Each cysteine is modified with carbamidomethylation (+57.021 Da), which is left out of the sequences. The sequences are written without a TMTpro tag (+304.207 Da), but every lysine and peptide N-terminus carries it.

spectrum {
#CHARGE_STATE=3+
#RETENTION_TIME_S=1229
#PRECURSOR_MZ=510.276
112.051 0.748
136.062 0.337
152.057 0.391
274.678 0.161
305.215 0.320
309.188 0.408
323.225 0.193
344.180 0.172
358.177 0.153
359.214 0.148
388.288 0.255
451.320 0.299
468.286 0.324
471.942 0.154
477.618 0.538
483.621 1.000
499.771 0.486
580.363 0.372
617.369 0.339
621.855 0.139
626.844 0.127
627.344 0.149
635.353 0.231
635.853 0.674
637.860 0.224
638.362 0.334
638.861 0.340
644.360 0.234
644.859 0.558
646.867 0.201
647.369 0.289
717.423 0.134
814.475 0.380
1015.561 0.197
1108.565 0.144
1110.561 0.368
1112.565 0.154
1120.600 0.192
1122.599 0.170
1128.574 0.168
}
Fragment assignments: [(451.320, "y1 +K"), (580.363, "y2 +E"), (717.423, "y3 +H"), (359.214, "y3^2"), (814.475, "y4 +P"), (274.678, "b2^2 +SR"), (358.177, "b3^2 +S(+79.97)"), (617.369, "b3-H3PO4"), (309.188, "b3-H3PO4^2"), (477.618, "p-H3PO4^3"), (305.215, "intact tag")]
ID: SRS(+79.97)PHEK, probability 98%
Monoisotopic mass: 1527.8056 Da; Intensity explained: 27%; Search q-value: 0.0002; Protein: Splicing factor, suppressor of white-apricot homolog (SFSWAP, Q12872); Taxon: Homo sapiens; Neutral mass: 1527.806 Da; Order not shown by the fragments: S1-R2

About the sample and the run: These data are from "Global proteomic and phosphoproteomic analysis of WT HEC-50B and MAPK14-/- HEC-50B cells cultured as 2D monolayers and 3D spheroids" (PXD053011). The specimen is from Homo sapiens. Proteins were proteolysed with trypsin. MS instrument: Orbitrap Exploris 480 | fragmentation: HCD.